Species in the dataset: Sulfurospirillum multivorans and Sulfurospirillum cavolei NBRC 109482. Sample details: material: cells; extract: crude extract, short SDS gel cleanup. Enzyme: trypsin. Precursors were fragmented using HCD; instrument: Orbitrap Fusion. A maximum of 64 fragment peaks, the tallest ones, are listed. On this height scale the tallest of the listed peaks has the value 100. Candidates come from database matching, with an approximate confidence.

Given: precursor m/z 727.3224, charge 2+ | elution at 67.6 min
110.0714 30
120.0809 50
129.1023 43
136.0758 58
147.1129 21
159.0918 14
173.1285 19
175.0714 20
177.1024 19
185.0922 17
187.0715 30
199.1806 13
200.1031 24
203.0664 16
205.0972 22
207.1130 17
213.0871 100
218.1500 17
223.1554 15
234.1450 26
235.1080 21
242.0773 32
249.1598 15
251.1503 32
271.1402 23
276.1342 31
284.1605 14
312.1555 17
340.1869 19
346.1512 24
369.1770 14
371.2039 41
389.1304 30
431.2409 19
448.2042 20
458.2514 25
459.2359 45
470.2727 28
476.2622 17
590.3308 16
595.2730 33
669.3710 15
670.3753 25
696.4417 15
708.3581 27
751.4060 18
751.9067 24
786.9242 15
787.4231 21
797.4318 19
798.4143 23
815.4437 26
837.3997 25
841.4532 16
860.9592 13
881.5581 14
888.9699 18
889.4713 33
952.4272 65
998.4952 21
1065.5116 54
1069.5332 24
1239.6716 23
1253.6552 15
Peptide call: DSGELDELFDDAK (secure, 99%)
Chemical formula: C61H92N14O27
Mass error: +3.2 ppm
Explained intensity: 28%
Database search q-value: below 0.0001
Protein match: Cell division protein FtsK (ftsK, A0AA86DY68)
Residues: 628-640
Order taken from the database: D1-S2, G3-E4
Fragment annotation: 120.0809 is imm(F), 129.1023 is y1-H2O+, 147.1129 is y1+, 175.0714 is a2+, 203.0664 is b2+, 218.1500 is y2+, 242.0773 is b3-H2O+, 389.1304 is b4+, 448.2042 is y4+, 595.2730 is y5+, 708.3581 is y6+, 837.3997 is y7+, 952.4272 is y8+, 1065.5116 is y9+